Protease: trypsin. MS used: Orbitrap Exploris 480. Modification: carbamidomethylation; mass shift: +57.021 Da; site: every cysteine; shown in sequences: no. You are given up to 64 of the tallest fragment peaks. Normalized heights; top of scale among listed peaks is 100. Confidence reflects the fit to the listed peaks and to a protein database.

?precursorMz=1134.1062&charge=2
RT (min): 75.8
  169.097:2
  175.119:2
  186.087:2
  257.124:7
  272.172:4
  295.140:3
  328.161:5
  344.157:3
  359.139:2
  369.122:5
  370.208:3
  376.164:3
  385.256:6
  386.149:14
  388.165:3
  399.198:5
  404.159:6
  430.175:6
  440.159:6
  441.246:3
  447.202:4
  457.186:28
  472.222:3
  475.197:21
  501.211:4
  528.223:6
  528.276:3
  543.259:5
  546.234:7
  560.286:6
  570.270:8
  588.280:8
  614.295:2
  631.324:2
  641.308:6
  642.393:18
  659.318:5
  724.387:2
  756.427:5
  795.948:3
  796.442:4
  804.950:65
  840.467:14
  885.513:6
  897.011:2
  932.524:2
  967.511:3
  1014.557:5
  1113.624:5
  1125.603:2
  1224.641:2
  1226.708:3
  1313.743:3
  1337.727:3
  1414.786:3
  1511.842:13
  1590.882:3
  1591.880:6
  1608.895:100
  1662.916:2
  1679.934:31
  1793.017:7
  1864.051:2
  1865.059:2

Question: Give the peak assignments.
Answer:
y1 +R: 175.119
y2 +P: 272.172
y3 +L: 385.256
y5 +KE: 642.393
y7 +KD: 885.513
y8 +E: 1014.557
y9 +V: 1113.624
y10 +L: 1226.708
y11 +S: 1313.743
y12 +T: 1414.786
y13 +P: 1511.842
y13^2: 756.427
y14 +P: 1608.895
y14^2: 804.950
y15 +A: 1679.934
y15^2: 840.467
y16 +I: 1793.017
y16^2: 897.011
y17 +A: 1864.051
y17^2: 932.524
b5: 404.159
b6 +A: 475.197
b7 +I: 588.280
b8 +A: 659.318
y14-H2O: 1590.882
y14-NH3: 1591.880
y14-H2O^2: 795.948
y14-NH3^2: 796.442
y15-NH3: 1662.916
b5-H2O: 386.149
b6-H2O: 457.186
b7-H2O: 570.270
b8-H2O: 641.308
a5: 376.164
a6: 447.202
a7: 560.286
a8: 631.324
internal AP: 169.097
internal GGA: 186.087
internal GGAA: 257.124
y17 iso1: 1865.059

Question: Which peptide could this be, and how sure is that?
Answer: SMGGAAIAPPTSLVEKDKELPR
Chance of being right: 99%

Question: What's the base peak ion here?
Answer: What appears at m/z 1608.895 is y14, namely the last 14 residues (PPTSLVEKDKELPR), charge 1+.